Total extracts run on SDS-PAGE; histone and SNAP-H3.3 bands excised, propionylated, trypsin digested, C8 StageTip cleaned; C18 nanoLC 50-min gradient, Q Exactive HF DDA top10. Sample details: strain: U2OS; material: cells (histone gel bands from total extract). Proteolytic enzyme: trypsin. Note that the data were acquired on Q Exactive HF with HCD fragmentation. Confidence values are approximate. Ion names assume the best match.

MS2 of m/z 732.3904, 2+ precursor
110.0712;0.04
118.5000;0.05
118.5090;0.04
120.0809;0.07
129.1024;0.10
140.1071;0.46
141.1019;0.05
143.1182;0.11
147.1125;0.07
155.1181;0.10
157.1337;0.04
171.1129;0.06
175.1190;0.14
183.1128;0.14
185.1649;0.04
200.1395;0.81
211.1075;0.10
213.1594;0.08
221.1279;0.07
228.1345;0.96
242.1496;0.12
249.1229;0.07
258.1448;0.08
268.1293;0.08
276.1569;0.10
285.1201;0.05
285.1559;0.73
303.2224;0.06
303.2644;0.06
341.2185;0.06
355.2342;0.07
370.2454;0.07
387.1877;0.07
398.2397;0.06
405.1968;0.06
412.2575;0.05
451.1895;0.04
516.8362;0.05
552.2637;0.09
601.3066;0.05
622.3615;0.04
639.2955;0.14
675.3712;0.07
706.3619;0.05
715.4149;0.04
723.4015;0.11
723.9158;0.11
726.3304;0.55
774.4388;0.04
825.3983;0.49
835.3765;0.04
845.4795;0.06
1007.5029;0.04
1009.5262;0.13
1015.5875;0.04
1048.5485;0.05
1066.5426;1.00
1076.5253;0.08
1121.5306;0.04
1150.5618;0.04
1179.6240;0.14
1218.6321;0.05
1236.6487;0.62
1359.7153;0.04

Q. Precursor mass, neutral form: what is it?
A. 1462.766 Da = 2 × (m/z − 1.00728).

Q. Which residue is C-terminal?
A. Residue: lysine (K).

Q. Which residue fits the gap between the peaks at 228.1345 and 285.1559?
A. Subtraction gives 57.0214, which matches the residue mass of glycine (G) (57.0215).

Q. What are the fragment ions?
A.
147.1125 → y1
276.1569 → y2
405.1968 → y3
552.2637 → y4
639.2955 → y5
726.3304 → y6
825.3983 → y7
1009.5262 → y8
1066.5426 → y9
1179.6240 → y10
1236.6487 → y11
675.3712 → y12++
228.1345 → b2
285.1559 → b3
398.2397 → b4
129.1024 → y1-H2O
258.1448 → y2-H2O
387.1877 → y3-H2O
1218.6321 → y11-H2O
211.1075 → b2-NH3
268.1293 → b3-NH3
622.3615 → b6-NH3
200.1395 → a2
370.2454 → a4
143.1182 → int. LG-CO
171.1129 → int. LG
242.1496 → int. GK(prop)
341.2185 → int. GK(prop)V
355.2342 → int. IGK(prop)
412.2575 → int. GIGK(prop)
120.0809 → F immonium

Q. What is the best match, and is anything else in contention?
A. NLGIGK(prop)VSSFEEK, highly likely

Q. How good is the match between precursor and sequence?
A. By calculation the m/z is 732.3907, which means an error of -0.3 ppm.

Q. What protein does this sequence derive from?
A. Malate dehydrogenase, mitochondrial (MDH2, P40926), residues 302 to 314.

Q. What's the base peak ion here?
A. Ion y9 is the peak at m/z 1066.5426: the last 9 residues (GKVSSFEEK), charge 1+.